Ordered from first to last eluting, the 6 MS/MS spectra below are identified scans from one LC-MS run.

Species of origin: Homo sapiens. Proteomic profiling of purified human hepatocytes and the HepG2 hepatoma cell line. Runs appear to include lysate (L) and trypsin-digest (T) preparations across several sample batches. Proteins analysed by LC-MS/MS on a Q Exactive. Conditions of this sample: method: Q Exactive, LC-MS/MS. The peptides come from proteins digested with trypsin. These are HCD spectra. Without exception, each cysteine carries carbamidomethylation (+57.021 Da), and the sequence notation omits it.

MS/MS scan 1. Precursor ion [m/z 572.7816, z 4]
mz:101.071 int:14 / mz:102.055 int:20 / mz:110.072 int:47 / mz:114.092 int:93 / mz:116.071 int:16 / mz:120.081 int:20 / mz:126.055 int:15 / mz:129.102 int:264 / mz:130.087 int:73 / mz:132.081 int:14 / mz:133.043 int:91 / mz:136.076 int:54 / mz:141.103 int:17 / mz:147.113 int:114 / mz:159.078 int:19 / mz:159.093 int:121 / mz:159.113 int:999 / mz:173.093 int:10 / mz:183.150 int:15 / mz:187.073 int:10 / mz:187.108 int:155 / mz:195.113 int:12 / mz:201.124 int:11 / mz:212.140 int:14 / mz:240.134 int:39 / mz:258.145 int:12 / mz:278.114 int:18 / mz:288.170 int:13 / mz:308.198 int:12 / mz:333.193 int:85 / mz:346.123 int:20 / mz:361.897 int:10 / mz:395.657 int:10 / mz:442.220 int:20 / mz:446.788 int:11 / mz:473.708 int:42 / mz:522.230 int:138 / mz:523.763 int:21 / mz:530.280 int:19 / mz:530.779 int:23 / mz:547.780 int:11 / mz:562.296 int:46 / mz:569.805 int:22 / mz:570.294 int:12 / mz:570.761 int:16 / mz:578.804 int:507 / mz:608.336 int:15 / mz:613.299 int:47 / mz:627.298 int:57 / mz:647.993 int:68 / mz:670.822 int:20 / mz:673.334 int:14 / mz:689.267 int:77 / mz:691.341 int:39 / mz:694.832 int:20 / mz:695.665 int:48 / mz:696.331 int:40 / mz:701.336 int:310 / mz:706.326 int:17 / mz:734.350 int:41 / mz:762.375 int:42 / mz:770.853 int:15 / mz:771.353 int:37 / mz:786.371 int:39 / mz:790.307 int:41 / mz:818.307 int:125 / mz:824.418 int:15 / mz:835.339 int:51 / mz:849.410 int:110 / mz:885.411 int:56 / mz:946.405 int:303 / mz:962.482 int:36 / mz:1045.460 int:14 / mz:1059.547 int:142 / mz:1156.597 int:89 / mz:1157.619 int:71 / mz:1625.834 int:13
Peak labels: {"147.113": "y1 +K", "333.193": "y2 +W", "562.296": "y4 +TQ", "691.341": "y5 +E", "762.375": "y6 +A", "849.410": "y7 +S", "1059.547": "y9 +PL", "530.280": "y9^2", "1156.597": "y10 +P", "578.804": "y10^2", "647.993": "y17^3", "701.336": "y18^3 +C", "187.108": "b2 +SV", "129.102": "y1-H2O", "130.087": "y1-NH3", "673.334": "y5-H2O", "569.805": "y10-H2O^2", "570.294": "y10-NH3^2", "159.113": "a2", "159.078": "SA internal", "187.073": "EG internal", "195.113": "PP internal", "201.124": "LS internal", "240.134": "EK-H2O internal", "258.145": "EK internal", "308.198": "PPL internal", "101.071": "imm(Q)", "102.055": "imm(E)", "133.043": "imm(C(cam))", "159.093": "imm(W)", "530.779": "y9^2+i"}
Best candidate: SVCGREGEEKPPLSAETQWK
How sure: near certain, 99%
Modifications: only the fixed ones
Backbone bonds with an ion: 10 of 19

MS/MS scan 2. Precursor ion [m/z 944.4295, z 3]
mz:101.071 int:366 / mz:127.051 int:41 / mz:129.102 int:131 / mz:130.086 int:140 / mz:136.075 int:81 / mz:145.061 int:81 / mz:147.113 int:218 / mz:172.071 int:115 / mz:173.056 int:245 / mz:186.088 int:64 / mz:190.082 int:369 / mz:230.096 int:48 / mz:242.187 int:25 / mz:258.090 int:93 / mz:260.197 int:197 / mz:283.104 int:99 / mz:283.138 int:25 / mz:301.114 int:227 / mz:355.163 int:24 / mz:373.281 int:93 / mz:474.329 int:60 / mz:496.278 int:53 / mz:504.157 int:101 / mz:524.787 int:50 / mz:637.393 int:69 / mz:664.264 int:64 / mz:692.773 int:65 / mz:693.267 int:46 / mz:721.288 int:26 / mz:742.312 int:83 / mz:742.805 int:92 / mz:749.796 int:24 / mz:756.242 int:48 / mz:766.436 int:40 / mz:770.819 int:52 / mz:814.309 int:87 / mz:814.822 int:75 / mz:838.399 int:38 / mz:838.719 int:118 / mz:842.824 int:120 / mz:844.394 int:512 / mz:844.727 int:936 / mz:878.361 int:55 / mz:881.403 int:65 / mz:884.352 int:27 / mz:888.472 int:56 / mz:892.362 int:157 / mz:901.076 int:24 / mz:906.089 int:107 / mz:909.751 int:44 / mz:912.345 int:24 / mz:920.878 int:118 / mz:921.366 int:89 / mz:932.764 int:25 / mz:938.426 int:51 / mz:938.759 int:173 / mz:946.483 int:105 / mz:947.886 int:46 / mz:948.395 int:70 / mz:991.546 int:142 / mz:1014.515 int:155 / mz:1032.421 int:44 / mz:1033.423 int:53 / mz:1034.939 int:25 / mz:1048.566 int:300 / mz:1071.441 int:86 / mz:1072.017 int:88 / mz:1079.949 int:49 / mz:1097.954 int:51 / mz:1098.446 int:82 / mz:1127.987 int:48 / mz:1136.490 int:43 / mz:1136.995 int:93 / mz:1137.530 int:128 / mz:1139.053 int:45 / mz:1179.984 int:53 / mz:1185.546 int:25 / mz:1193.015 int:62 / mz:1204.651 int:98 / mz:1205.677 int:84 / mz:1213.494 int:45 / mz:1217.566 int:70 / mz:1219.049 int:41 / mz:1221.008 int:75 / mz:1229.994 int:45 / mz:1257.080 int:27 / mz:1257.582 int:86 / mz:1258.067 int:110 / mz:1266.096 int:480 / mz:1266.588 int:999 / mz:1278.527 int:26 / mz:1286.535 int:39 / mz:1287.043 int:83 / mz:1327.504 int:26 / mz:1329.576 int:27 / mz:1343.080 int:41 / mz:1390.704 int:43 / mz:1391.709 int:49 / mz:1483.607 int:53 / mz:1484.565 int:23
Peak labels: {"147.113": "y1 +K", "260.197": "y2 +L", "373.281": "y3 +L", "474.329": "y4 +T", "637.393": "y5 +Y", "766.436": "y6 +E", "991.546": "y8 +PQ", "496.278": "y8^2", "1048.566": "y9 +G", "524.787": "y9^2", "1204.651": "y11 +GV", "1390.704": "y13 +GE", "888.472": "y16^2 +RQT", "1014.515": "y18^2 +HD", "1072.017": "y19^2 +D", "1137.530": "y20^2 +M", "1217.566": "y21^2 +C", "1266.096": "y22^2 +P", "844.394": "y22^3", "906.089": "y24^3 +GQ", "173.056": "b2 +DG", "301.114": "b3 +Q", "721.288": "b12^2", "749.796": "b13^2 +G", "814.309": "b14^2 +E", "842.824": "b15^2 +G", "892.362": "b16^2 +V", "920.878": "b17^2 +G", "1033.423": "b19^2 +PQ", "1097.954": "b20^2 +E", "1229.994": "b22^2 +YT", "1286.535": "b23^2 +L", "1343.080": "b24^2 +L", "129.102": "y1-H2O", "130.086": "y1-NH3", "242.187": "y2-H2O", "1257.080": "y22-H2O^2", "1257.582": "y22-NH3^2", "283.104": "b3-H2O", "912.345": "b17-NH3^2", "1221.008": "b22-H2O^2", "145.061": "a2", "938.426": "prec-H2O^3", "938.759": "prec-NH3^3", "186.088": "GQ internal", "230.096": "PC-CO internal", "258.090": "PC internal", "283.138": "GQP internal", "355.163": "PQE internal", "504.157": "PCMD internal", "756.242": "PCMDHD internal", "101.071": "imm(Q)", "136.075": "imm(Y)", "844.727": "y22^3+i", "1266.588": "y22^2+i", "1287.043": "b23^2+i", "1391.709": "y13+i"}
Best candidate: DGQPCMDHDRQTGEGVGPQEYTLLK
How sure: near certain, 99%
Modifications: only the fixed ones
Backbone bonds with an ion: 20 of 24

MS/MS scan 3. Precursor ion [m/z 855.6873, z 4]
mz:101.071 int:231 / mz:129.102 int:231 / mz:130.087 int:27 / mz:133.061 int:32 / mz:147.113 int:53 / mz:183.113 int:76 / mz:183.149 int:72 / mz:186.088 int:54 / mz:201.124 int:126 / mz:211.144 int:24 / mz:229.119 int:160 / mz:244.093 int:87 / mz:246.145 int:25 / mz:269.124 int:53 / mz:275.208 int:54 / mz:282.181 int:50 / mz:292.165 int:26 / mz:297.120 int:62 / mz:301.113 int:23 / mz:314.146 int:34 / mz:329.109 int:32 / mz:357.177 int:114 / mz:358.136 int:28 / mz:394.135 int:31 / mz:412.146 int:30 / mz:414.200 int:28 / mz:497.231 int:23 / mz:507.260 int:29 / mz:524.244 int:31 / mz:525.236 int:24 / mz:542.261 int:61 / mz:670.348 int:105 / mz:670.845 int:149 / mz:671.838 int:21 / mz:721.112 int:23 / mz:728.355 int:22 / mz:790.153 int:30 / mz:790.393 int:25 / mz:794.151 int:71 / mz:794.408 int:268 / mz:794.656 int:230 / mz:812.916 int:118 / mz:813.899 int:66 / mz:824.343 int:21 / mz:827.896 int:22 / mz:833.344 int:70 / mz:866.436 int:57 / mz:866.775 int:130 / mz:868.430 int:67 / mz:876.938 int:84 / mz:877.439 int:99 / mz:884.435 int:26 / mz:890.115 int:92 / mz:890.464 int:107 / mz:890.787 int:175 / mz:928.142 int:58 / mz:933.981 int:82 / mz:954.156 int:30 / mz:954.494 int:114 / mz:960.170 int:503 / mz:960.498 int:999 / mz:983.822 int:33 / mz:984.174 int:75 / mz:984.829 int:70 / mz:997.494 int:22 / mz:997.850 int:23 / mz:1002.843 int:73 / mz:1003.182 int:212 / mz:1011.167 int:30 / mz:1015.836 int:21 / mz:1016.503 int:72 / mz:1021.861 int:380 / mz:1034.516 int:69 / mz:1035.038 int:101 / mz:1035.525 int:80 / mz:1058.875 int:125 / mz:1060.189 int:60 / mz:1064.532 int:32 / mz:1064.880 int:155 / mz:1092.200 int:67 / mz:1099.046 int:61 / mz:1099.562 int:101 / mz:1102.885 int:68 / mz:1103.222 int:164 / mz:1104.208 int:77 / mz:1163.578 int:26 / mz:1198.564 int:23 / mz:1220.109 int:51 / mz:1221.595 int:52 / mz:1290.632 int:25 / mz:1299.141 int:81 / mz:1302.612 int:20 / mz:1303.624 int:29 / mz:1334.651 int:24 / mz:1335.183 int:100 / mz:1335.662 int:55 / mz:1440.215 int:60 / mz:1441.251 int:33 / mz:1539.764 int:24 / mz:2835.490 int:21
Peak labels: {"147.113": "y1 +K", "275.208": "y2 +K", "670.348": "y11^2", "812.916": "y14^2 +GLD", "876.938": "y15^2 +Q", "1034.516": "y18^2 +TTI", "1099.046": "y19^2 +E", "1220.109": "y21^2 +NK", "1299.141": "y23^2 +GT", "866.436": "y23^3", "1334.651": "y24^2 +A", "890.115": "y24^3", "960.170": "y26^3 +PL", "983.822": "y27^3 +A", "1002.843": "y28^3 +G", "1021.861": "y29^3 +G", "1064.532": "y30^3 +Q", "1102.885": "y31^3 +D", "229.119": "b2 +LD", "357.177": "b3 +Q", "414.200": "b4 +G", "542.261": "b6 +GA", "129.102": "y1-H2O", "130.087": "y1-NH3", "868.430": "y15-NH3^2", "1290.632": "y23-NH3^2", "524.244": "b6-H2O", "525.236": "b6-NH3", "1335.662": "b14-NH3", "201.124": "a2", "186.088": "GGA internal", "282.181": "APL internal", "301.113": "DQG internal", "314.146": "QGGA internal", "358.136": "DQGG internal", "101.071": "imm(Q)", "670.845": "y11^2+i", "866.775": "y23^3+i", "877.439": "y15^2+i", "960.498": "y26^3+i", "1003.182": "y28^3+i", "1103.222": "y31^3+i"}
Best candidate: LDQGGAPLAGTNKETTIQGLDGLSERCAQYKK
How sure: near certain, 99%
Modifications: only the fixed ones
Backbone bonds with an ion: 16 of 31

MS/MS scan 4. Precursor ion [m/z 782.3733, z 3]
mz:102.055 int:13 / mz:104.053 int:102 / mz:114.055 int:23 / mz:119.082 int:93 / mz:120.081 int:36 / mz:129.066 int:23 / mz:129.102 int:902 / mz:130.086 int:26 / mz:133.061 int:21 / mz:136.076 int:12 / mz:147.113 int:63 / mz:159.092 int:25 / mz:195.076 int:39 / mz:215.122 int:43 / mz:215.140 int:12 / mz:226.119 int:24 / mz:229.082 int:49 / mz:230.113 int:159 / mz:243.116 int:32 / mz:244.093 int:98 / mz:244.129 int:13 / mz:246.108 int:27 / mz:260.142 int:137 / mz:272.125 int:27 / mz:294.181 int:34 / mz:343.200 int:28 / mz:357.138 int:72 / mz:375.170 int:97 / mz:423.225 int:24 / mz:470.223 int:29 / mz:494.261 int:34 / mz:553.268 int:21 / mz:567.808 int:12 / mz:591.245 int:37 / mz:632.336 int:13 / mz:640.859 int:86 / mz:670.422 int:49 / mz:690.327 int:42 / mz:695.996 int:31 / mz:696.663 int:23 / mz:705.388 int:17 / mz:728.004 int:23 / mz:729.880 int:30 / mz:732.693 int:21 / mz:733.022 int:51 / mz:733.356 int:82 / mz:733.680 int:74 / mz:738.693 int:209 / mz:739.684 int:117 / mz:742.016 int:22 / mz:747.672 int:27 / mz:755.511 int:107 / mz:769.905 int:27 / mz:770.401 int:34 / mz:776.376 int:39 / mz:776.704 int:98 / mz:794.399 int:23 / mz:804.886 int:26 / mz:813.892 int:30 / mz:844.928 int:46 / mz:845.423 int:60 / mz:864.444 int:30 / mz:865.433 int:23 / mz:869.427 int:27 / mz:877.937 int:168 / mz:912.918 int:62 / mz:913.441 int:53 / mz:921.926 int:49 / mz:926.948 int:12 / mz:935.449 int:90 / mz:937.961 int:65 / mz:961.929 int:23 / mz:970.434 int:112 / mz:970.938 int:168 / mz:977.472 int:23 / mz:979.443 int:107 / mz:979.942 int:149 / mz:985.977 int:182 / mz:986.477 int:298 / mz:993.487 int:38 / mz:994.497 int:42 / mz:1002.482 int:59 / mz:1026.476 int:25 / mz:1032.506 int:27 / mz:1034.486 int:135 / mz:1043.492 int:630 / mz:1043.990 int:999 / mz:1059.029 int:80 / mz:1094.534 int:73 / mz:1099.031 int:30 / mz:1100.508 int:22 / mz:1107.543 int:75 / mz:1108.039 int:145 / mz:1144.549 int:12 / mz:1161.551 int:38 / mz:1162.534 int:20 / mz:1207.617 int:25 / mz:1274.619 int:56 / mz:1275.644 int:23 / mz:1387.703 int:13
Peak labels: {"147.113": "y1 +K", "640.859": "y10^2", "705.388": "y11^2 +E", "769.905": "y12^2 +E", "877.937": "y14^2 +SE", "935.449": "y15^2 +D", "985.977": "y16^2 +T", "1043.492": "y17^2 +D", "695.996": "y17^3", "1107.543": "y18^2 +K", "738.693": "y18^3", "260.142": "b2 +MK", "375.170": "b3 +D", "591.245": "b5 +TD", "129.102": "y1-H2O", "130.086": "y1-NH3", "244.129": "y2-H2O", "994.497": "y8-NH3", "869.427": "y14-NH3^2", "926.948": "y15-NH3^2", "977.472": "y16-NH3^2", "1034.486": "y17-H2O^2", "1099.031": "y18-NH3^2", "243.116": "b2-NH3", "776.376": "prec-H2O^3", "776.704": "prec-NH3^3", "102.055": "imm(E)", "104.053": "imm(M)", "120.081": "imm(F)", "770.401": "y12^2+i", "986.477": "y16^2+i", "1043.990": "y17^2+i", "1108.039": "y18^2+i"}
Best candidate: MKDTDSEEEIREAFRVFDK
How sure: near certain, 99%
Modifications: none
Backbone bonds with an ion: 9 of 18

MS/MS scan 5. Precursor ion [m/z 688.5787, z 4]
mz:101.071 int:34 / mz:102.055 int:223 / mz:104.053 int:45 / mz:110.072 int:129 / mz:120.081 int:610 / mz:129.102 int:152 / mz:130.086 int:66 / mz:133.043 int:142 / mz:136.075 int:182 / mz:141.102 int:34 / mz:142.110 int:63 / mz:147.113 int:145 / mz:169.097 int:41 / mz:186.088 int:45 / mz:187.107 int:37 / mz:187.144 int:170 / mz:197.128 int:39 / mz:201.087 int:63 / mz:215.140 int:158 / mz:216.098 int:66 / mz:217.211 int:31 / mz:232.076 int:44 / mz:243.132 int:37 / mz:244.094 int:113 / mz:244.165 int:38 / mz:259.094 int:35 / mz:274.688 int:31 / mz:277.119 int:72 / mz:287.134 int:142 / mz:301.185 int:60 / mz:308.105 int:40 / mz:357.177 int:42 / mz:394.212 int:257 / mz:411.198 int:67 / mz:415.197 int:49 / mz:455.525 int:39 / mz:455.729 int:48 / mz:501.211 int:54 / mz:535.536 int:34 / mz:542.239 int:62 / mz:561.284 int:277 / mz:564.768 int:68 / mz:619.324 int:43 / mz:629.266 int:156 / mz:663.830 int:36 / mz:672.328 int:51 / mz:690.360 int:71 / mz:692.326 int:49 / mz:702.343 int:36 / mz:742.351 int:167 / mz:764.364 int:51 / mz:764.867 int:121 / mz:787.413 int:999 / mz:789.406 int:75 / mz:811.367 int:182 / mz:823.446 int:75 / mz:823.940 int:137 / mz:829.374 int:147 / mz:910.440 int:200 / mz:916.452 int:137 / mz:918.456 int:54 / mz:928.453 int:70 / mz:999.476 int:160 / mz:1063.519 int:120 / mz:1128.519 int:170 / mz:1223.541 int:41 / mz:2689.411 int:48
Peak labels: {"147.113": "y1 +K", "619.324": "y5", "690.360": "y6 +A", "787.413": "y7 +P", "394.212": "y7^2", "916.452": "y8 +E", "1063.519": "y9 +F", "1223.541": "y10 +C", "501.211": "b4", "629.266": "b5 +Q", "742.351": "b6 +L", "829.374": "b7 +S", "415.197": "b7^2", "928.453": "b8 +V", "999.476": "b9 +A", "1128.519": "b10 +E", "564.768": "b10^2", "764.364": "b14^2", "129.102": "y1-H2O", "130.086": "y1-NH3", "811.367": "b7-H2O", "910.440": "b8-H2O", "455.729": "b8-H2O^2", "141.102": "PA-CO internal", "169.097": "PA internal", "186.088": "NA internal", "187.107": "SV internal", "187.144": "IT-CO internal", "197.128": "IT-H2O internal", "201.087": "AE internal", "215.140": "IT internal", "216.098": "TN internal", "232.076": "AC internal", "243.132": "EI internal", "277.119": "FE internal", "287.134": "TNA internal", "308.105": "CF internal", "411.198": "PANQ internal", "542.239": "PANQM internal", "101.071": "imm(Q)", "102.055": "imm(E)", "104.053": "imm(M)", "110.072": "imm(H)", "120.081": "imm(F)", "133.043": "imm(C(cam))", "136.075": "imm(Y)", "764.867": "b14^2+i"}
Best candidate: AYHEQLSVAEITNACFEPANQMVK with an M+1 precursor
How sure: very likely, 85%
Modifications: only the fixed ones
Backbone bonds with an ion: 14 of 23

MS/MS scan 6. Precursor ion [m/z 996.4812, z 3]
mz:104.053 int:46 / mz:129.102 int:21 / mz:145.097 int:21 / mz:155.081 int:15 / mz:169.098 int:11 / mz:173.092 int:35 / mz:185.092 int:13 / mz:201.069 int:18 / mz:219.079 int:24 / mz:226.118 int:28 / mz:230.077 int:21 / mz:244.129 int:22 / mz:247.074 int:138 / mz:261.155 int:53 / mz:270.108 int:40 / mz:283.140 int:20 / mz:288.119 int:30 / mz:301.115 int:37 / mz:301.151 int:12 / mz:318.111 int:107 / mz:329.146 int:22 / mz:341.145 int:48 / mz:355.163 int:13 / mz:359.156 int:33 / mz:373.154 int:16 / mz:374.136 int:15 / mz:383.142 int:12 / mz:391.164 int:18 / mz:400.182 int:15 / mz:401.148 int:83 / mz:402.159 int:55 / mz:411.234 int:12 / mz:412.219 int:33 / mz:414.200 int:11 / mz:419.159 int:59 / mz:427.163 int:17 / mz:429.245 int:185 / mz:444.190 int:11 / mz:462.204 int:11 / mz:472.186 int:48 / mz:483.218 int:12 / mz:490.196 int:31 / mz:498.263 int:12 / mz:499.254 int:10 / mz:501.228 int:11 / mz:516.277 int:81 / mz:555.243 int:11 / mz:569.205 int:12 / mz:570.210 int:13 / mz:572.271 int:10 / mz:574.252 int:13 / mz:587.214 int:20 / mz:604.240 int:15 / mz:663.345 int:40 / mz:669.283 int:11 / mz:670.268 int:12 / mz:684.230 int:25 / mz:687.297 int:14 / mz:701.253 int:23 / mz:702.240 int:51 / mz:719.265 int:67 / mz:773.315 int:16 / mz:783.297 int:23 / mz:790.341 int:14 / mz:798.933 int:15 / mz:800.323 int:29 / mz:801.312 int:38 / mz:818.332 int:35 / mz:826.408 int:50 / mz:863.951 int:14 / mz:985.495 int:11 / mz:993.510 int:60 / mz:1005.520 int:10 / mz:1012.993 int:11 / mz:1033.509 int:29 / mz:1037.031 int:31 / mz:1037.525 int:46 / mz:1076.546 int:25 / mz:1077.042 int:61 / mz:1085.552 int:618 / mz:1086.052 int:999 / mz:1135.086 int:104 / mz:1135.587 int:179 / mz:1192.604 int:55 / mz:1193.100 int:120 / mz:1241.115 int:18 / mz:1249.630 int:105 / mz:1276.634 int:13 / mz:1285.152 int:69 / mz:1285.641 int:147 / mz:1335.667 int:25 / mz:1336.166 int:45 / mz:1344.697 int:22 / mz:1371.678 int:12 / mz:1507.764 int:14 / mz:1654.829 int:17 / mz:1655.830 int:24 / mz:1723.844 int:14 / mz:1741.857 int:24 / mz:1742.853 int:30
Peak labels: {"261.155": "y2 +NK", "429.245": "y4 +PA", "516.277": "y5 +S", "663.345": "y6 +F", "826.408": "y7 +Y", "798.933": "y14^2", "993.510": "y17^2 +PYE", "1037.031": "y18^2 +S", "1085.552": "y19^2 +P", "1135.086": "y20^2 +V", "1192.604": "y21^2 +D", "1249.630": "y22^2 +N", "1335.667": "y24^2 +TA", "247.074": "b2 +MD", "318.111": "b3 +A", "419.159": "b4 +T", "490.196": "b5 +A", "604.240": "b6 +N", "719.265": "b7 +D", "818.332": "b8 +V", "129.102": "y1-H2O", "244.129": "y2-NH3", "411.234": "y4-H2O", "412.219": "y4-NH3", "498.263": "y5-H2O", "499.254": "y5-NH3", "1076.546": "y19-H2O^2", "1077.042": "y19-NH3^2", "1241.115": "y22-NH3^2", "1276.634": "y23-NH3^2", "401.148": "b4-H2O", "472.186": "b5-H2O", "587.214": "b6-NH3", "701.253": "b7-H2O", "702.240": "b7-NH3", "800.323": "b8-H2O", "801.312": "b8-NH3", "219.079": "a2", "391.164": "a4", "462.204": "a5", "790.341": "a8", "145.097": "AT-CO internal", "155.081": "AT-H2O internal", "169.098": "PA internal", "173.092": "AT internal", "185.092": "PS internal", "230.077": "ND internal", "270.108": "DAT-H2O internal", "283.140": "PAN internal", "288.119": "DAT internal", "301.115": "AND internal", "329.146": "NDV internal", "359.156": "DATA internal", "400.182": "ANDV internal", "402.159": "TAND internal", "574.252": "PSPYE internal", "104.053": "imm(M)", "1037.525": "y18^2+i", "1086.052": "y19^2+i", "1135.587": "y20^2+i", "1193.100": "y21^2+i", "1336.166": "y24^2+i"}
Best candidate: MDATANDVPSPYEVRGFPTIYFSPANK
How sure: near certain, 98%
Modifications: none
Backbone bonds with an ion: 15 of 26